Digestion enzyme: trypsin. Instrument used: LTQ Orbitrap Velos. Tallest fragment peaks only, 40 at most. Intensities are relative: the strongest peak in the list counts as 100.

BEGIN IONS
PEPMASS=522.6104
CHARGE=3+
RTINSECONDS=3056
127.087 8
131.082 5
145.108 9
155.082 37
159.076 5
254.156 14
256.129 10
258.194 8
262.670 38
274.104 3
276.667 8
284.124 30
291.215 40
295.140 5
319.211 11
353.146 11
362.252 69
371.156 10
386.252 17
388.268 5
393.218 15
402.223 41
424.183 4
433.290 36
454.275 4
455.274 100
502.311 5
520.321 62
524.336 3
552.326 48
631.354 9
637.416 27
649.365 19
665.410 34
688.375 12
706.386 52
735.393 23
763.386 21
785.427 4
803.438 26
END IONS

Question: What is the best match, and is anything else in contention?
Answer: (+144.10)-LQS(+79.97)PLPGESAAK(+144.10) (confident, 99%)

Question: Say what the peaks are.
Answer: 291.215 is y1+, 362.252 is y2+, 433.290 is y3+, 520.321 is y4+, 649.365 is y5+, 706.386 is y6+, 803.438 is y7+, 402.223 is y7++, 258.194 is b1+, 386.252 is b2+, 763.386 is b5+, 502.311 is y4-H2O+, 631.354 is y5-H2O+, 688.375 is y6-H2O+, 785.427 is y7-H2O+, 393.218 is y7-H2O++, 455.274 is b3-H3PO4+, 552.326 is b4-H3PO4+, 665.410 is b5-H3PO4+, 735.393 is a5+, 127.087 is internal PG-CO, 131.082 is internal SA-CO, 155.082 is internal PG, 159.076 is internal SA, 274.104 is internal GES, 284.124 is internal PGE, 371.156 is internal PGES, 145.108 is cleaved tag